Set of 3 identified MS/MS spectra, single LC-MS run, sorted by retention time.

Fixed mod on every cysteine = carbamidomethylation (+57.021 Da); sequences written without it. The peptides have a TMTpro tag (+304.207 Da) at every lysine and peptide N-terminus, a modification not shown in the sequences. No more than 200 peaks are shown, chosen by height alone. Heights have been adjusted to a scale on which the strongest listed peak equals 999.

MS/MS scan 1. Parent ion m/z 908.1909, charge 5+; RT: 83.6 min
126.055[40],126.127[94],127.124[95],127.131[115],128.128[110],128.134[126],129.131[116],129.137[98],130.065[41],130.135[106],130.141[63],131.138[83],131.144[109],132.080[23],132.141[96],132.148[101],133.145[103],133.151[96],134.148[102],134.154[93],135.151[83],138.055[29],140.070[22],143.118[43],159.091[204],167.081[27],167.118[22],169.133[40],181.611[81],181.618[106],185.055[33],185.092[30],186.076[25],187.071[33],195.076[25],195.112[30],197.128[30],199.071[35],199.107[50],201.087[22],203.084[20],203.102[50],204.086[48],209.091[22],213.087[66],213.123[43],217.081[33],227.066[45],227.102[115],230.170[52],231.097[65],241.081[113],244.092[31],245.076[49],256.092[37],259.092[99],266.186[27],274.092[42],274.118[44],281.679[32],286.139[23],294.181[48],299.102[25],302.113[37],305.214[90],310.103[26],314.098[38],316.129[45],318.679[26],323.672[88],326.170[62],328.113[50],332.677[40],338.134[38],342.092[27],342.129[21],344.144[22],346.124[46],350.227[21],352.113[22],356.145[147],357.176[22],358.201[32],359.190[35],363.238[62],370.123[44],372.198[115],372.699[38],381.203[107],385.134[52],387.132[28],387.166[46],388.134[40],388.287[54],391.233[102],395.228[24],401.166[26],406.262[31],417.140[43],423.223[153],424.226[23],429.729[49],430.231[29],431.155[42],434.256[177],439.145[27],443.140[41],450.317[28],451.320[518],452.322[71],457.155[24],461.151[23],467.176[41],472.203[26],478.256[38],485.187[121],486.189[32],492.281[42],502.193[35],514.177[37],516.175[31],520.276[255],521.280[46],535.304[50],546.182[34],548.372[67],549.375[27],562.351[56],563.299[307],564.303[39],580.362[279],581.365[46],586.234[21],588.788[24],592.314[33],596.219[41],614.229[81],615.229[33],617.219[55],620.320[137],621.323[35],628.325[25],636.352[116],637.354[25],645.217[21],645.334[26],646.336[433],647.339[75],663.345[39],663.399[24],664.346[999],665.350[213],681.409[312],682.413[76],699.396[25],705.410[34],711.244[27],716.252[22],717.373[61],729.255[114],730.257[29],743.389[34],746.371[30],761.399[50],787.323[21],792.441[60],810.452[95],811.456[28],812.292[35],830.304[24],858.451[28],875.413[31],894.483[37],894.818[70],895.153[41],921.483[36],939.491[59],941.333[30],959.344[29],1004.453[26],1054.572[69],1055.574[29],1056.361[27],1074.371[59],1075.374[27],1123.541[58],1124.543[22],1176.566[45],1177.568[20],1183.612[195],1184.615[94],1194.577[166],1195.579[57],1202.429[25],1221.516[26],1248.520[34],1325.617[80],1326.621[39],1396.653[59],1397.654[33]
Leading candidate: EETPPPVEPEEEEDTEDAGLDDWEAMAS(ph)DEETEK
How sure: good
Error: -1.1 ppm
Residues the ladder does not order: P6-V7, P9-A27, S28-D29
Interpreted peaks:
- tag reporter, 126.127
- tag reporter, 127.124
- tag reporter, 127.131
- tag reporter, 128.128
- tag reporter, 128.134
- tag reporter, 129.131
- tag reporter, 129.137
- tag reporter, 130.135
- tag reporter, 130.141
- tag reporter, 131.138
- tag reporter, 131.144
- tag reporter, 132.141
- tag reporter, 132.148
- tag reporter, 133.145
- tag reporter, 133.151
- tag reporter, 134.148
- tag reporter, 134.154
- tag reporter, 135.151
- imm(W), 159.091
- int PP-28, 167.118
- int PV-28, 169.133
- int DA, 187.071
- int PP, 195.112
- int PV, 197.128
- int DT-18, 199.071
- int TP, 199.107
- int EA, 201.087
- int AM, 203.084
- int ET-28, 203.102
- int EP-18, 209.091
- int ET-18, 213.087
- int DT, 217.081
- int ED-18, 227.066
- int EP, 227.102
- int ET, 231.097
- int EE-18, 241.081
- int DAG, 244.092
- int ED, 245.076
- int EE, 259.092
- int DW-28, 274.118
- y2-18^2+, 281.679
- int GLD, 286.139
- int PPV, 294.181
- int DW, 302.113
- intact tag, 305.214
- int WE, 316.129
- int PVE, 326.170
- int EDT-18, 328.113
- int EPE-18, 338.134
- int LDD, 344.144
- int EDT, 346.124
- int EPE, 356.145
- int DAGL, 357.176
- int EEE-18, 370.123
- int WEA, 387.166
- int EEE, 388.134
- int PPPV, 391.233
- int GLDD, 401.166
- a1, 406.262
- int DDW, 417.140
- int PPVE, 423.223
- int PPVE isotope, 424.226
- int DWE, 431.155
- b1, 434.256
- y1, 451.320
- y1 isotope, 452.322
- int DTED, 461.151
- int EPEE, 485.187
- int EPEE isotope, 486.189
- int DWEA, 502.193
- int PPPVE, 520.276
- int PPPVE isotope, 521.280
- a2, 535.304
- int DDWE, 546.182
- y2-18, 562.351
- b2, 563.299
- b2 isotope, 564.303
- y2, 580.362
- y2 isotope, 581.365
- int PEEEE, 614.229
- int PEEEE isotope, 615.229
- a3, 636.352
- a3 isotope, 637.354
- b3-18, 646.336
- b3-18 isotope, 647.339
- y3-18, 663.399
- b3, 664.346
- b3 isotope, 665.350
- y3, 681.409
- y3 isotope, 682.413
- int PEEEED, 729.255
- int PEEEED isotope, 730.257
- b4-18, 743.389
- b4, 761.399
- y4-18, 792.441
- y4, 810.452
- y4 isotope, 811.456
- b5, 858.451
- y5-18, 921.483
- y5, 939.491
- b7, 1054.572
- b7 isotope, 1055.574
- y7-98, 1123.541
- y7-98 isotope, 1124.543
- b8, 1183.612
- b8 isotope, 1184.615
- y8-98, 1194.577
- y8-98 isotope, 1195.579
- y7, 1221.516
- y9-98, 1325.617
- y9-98 isotope, 1326.621
- y10-98, 1396.653
- y10-98 isotope, 1397.654

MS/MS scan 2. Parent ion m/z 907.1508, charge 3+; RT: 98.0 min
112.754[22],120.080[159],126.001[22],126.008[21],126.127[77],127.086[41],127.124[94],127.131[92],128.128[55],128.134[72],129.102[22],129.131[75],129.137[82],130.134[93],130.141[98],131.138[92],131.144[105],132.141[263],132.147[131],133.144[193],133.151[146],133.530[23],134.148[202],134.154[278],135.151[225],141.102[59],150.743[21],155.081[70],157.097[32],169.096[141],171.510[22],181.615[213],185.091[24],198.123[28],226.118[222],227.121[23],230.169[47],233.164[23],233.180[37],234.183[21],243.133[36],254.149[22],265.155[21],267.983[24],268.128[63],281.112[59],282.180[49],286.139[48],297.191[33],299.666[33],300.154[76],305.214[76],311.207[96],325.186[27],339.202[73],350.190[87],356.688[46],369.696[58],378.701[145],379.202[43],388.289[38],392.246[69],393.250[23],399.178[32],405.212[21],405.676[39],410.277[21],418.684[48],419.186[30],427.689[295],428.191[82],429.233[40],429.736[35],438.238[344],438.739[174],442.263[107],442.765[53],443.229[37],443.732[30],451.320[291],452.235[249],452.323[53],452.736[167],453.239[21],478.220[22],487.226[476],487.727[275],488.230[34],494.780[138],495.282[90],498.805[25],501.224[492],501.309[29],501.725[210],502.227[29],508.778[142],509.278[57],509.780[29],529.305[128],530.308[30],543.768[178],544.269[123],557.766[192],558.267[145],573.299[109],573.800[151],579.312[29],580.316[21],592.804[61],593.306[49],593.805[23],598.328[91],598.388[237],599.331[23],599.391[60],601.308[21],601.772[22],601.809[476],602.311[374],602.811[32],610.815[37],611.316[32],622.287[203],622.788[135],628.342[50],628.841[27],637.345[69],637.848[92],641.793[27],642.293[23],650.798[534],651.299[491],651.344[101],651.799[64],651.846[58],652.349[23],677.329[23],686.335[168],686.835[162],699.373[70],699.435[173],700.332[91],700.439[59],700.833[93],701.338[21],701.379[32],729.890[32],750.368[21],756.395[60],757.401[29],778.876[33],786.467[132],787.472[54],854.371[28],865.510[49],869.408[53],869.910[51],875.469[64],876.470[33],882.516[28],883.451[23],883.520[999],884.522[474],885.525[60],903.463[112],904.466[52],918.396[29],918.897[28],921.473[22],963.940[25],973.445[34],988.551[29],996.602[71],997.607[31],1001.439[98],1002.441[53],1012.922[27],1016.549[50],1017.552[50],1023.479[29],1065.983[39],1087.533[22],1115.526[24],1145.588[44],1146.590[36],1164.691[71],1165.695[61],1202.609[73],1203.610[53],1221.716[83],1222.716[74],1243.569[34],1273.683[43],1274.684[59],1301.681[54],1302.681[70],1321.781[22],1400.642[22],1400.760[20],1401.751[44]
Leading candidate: SHS(ph)TGFIEGVVGPALPSTFK
How sure: good
Error: +1.0 ppm
Residues the ladder does not order: S3-T4, P13-A14
Interpreted peaks:
- imm(F), 120.080
- tag reporter, 126.127
- int GP-28, 127.086
- tag reporter, 127.124
- tag reporter, 127.131
- tag reporter, 128.128
- tag reporter, 128.134
- int GV-28, 129.102
- tag reporter, 129.131
- tag reporter, 129.137
- tag reporter, 130.134
- tag reporter, 130.141
- tag reporter, 131.138
- tag reporter, 131.144
- tag reporter, 132.141
- tag reporter, 132.147
- tag reporter, 133.144
- tag reporter, 133.151
- tag reporter, 134.148
- tag reporter, 134.154
- tag reporter, 135.151
- int PA-28, 141.102
- int GP, 155.081
- int GV, 157.097
- int PA, 169.096
- int PS, 185.091
- int GPA, 226.118
- int GPA isotope, 227.121
- int IE, 243.133
- int VGP, 254.149
- b2^2+, 265.155
- int EGV-18, 268.128
- int PAL, 282.180
- int EGV, 286.139
- b3-98^2+, 299.666
- int IEG, 300.154
- intact tag, 305.214
- int VGPA, 325.186
- int GPAL, 339.202
- b4-98^2+, 350.190
- b5-98^2+, 378.701
- b5-98^2+ isotope, 379.202
- b1, 392.246
- b1 isotope, 393.250
- b4^2+, 399.178
- b5-18^2+, 418.684
- b5-18^2+ isotope, 419.186
- b5^2+, 427.689
- b5^2+ isotope, 428.191
- y5^2+, 442.263
- y5^2+ isotope, 442.765
- y1, 451.320
- b6-98^2+, 452.235
- y1 isotope, 452.323
- b6-98^2+ isotope, 452.736
- b6-98^2+ 2nd isotope, 453.239
- y6^2+, 498.805
- b6^2+, 501.224
- a2, 501.309
- b6^2+ isotope, 501.725
- b6^2+ 2nd isotope, 502.227
- b7-98^2+, 508.778
- b7-98^2+ isotope, 509.278
- b7-98^2+ 2nd isotope, 509.780
- b2, 529.305
- b2 isotope, 530.308
- b7^2+, 557.766
- b7^2+ isotope, 558.267
- b8-98^2+, 573.299
- b8-98^2+ isotope, 573.800
- b3-98, 598.328
- y2, 598.388
- b3-98 isotope, 599.331
- y2 isotope, 599.391
- b9-98^2+, 601.809
- b9-98^2+ isotope, 602.311
- b9-98^2+ 2nd isotope, 602.811
- b8^2+, 622.287
- b8^2+ isotope, 622.788
- b9-18^2+, 641.793
- b9-18^2+ isotope, 642.293
- b9^2+, 650.798
- b9^2+ isotope, 651.299
- b10-98^2+, 651.344
- b9^2+ 2nd isotope, 651.799
- b10-98^2+ isotope, 651.846
- b10-98^2+ 2nd isotope, 652.349
- b4-98, 699.373
- y3, 699.435
- b10^2+, 700.332
- y3 isotope, 700.439
- b10^2+ isotope, 700.833
- b10^2+ 2nd isotope, 701.338
- b5-98, 756.395
- b5-98 isotope, 757.401
- y4, 786.467
- y4 isotope, 787.472
- b5, 854.371
- y5-18, 865.510
- y5, 883.520
- y5 isotope, 884.522
- y5 2nd isotope, 885.525
- b6-98, 903.463
- b6-98 isotope, 904.466
- a6, 973.445
- y6, 996.602
- y6 isotope, 997.607
- b6, 1001.439
- b6 isotope, 1002.441
- b7-98, 1016.549
- b7-98 isotope, 1017.552
- b8-98, 1145.588
- b8-98 isotope, 1146.590
- y8, 1164.691
- y8 isotope, 1165.695
- b9-98, 1202.609
- b9-98 isotope, 1203.610
- y9, 1221.716
- y9 isotope, 1222.716
- b8, 1243.569
- b10-98, 1301.681
- b10-98 isotope, 1302.681
- b11-98, 1400.760

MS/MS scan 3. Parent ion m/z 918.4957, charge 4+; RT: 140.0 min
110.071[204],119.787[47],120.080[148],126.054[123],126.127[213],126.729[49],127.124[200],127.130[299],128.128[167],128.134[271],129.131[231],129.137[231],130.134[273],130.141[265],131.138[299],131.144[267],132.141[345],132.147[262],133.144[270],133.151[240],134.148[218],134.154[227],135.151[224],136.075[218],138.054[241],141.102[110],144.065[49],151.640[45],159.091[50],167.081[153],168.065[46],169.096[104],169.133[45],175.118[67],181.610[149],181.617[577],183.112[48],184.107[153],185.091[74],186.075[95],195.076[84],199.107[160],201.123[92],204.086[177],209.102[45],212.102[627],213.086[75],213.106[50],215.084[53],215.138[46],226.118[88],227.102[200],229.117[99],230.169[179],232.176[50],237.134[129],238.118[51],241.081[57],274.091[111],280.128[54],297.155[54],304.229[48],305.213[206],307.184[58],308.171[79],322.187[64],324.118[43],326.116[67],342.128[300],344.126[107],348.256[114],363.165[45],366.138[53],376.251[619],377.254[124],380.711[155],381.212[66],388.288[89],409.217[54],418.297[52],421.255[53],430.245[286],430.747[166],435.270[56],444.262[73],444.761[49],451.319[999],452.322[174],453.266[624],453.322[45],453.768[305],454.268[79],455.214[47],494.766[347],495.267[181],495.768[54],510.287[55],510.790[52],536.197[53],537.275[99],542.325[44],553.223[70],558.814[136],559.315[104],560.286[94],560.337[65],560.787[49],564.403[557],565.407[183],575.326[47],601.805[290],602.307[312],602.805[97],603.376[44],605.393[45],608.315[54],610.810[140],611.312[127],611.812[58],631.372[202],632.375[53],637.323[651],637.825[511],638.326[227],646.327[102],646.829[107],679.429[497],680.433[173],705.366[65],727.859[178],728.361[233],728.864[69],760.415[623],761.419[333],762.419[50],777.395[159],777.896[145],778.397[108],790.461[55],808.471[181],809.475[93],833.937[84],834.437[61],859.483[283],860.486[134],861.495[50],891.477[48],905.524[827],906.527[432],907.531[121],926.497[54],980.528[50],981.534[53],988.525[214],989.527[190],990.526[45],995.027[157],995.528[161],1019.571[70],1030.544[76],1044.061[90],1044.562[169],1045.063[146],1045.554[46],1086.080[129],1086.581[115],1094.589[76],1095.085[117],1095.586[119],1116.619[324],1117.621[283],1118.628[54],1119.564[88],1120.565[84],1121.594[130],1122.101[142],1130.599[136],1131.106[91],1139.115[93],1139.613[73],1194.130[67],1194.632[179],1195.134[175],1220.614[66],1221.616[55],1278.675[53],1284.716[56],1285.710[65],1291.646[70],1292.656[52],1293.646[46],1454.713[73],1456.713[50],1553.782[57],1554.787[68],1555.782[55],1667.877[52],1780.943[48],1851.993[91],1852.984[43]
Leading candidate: APSAEVEMTAYVILAHVTAQPAPNPEDLK
How sure: firm
Error: -1.0 ppm
Residues the ladder does not order: P2-S3, I13-V17, A19-Q20, P21-A22
Interpreted peaks:
- imm(H), 110.071
- tag reporter, 126.127
- tag reporter, 127.124
- tag reporter, 127.130
- tag reporter, 128.128
- tag reporter, 128.134
- tag reporter, 129.131
- tag reporter, 129.137
- tag reporter, 130.134
- tag reporter, 130.141
- tag reporter, 131.138
- tag reporter, 131.144
- tag reporter, 132.141
- tag reporter, 132.147
- tag reporter, 133.144
- tag reporter, 133.151
- tag reporter, 134.148
- tag reporter, 134.154
- tag reporter, 135.151
- imm(Y), 136.075
- int PA-28, 141.102
- int PS-18, 167.081
- int PA, 169.096
- int VT-18, 183.112
- int PN-28, 184.107
- int PS, 185.091
- int PE-28, 199.107
- int VT, 201.123
- int AH, 209.102
- int PN, 212.102
- int PN isotope, 213.106
- int QP, 226.118
- int PE, 227.102
- int EV, 229.117
- int HV, 237.134
- int AQP, 297.155
- intact tag, 305.213
- int AHV, 308.171
- int LAH, 322.187
- int PED-18, 324.118
- int PED, 342.128
- a1, 348.256
- b1, 376.251
- b1 isotope, 377.254
- int AHVT, 409.217
- int LAHV, 421.255
- int ILAH, 435.270
- y5-18^2+, 444.262
- y5-18^2+ isotope, 444.761
- y1, 451.319
- y1 isotope, 452.322
- y5^2+, 453.266
- y1 2nd isotope, 453.322
- y5^2+ isotope, 453.768
- y5^2+ 2nd isotope, 454.268
- int PEDL, 455.214
- y6^2+, 510.287
- y6^2+ isotope, 510.790
- b3-18, 542.325
- int PNPED, 553.223
- y7^2+, 558.814
- y7^2+ isotope, 559.315
- b3, 560.337
- y2, 564.403
- y2 isotope, 565.407
- a4, 603.376
- b4, 631.372
- b4 isotope, 632.375
- y3, 679.429
- y3 isotope, 680.433
- b5, 760.415
- b5 isotope, 761.419
- b5 2nd isotope, 762.419
- y4-18, 790.461
- y4, 808.471
- y4 isotope, 809.475
- b6, 859.483
- b6 isotope, 860.486
- b6 2nd isotope, 861.495
- y5, 905.524
- y5 isotope, 906.527
- y5 2nd isotope, 907.531
- b7, 988.525
- b7 isotope, 989.527
- b7 2nd isotope, 990.526
- y6, 1019.571
- b17^2+, 1044.061
- b17^2+ isotope, 1044.562
- b17^2+ 2nd isotope, 1045.063
- b18^2+, 1094.589
- b18^2+ isotope, 1095.085
- b18^2+ 2nd isotope, 1095.586
- y7, 1116.619
- y7 isotope, 1117.621
- y7 2nd isotope, 1118.628
- b8, 1119.564
- b8 isotope, 1120.565
- b20^2+, 1194.130
- b20^2+ isotope, 1194.632
- b20^2+ 2nd isotope, 1195.134
- b9, 1220.614
- b9 isotope, 1221.616
- y9, 1284.716
- y9 isotope, 1285.710
- b10, 1291.646
- b10 isotope, 1292.656
- b11, 1454.713
- b12, 1553.782
- b12 isotope, 1554.787
- b12 2nd isotope, 1555.782

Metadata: Sample species: Homo sapiens. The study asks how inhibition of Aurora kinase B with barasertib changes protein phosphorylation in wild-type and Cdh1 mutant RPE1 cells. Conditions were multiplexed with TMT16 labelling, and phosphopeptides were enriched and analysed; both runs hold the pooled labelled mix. Sample conditions: strain: RPE1; material: cells; tmt mix: wild type and Cdh1 mutant, barasertib and untreated. Protease used: trypsin. Spectra were acquired by HCD fragmentation; the instrument was Orbitrap Eclipse.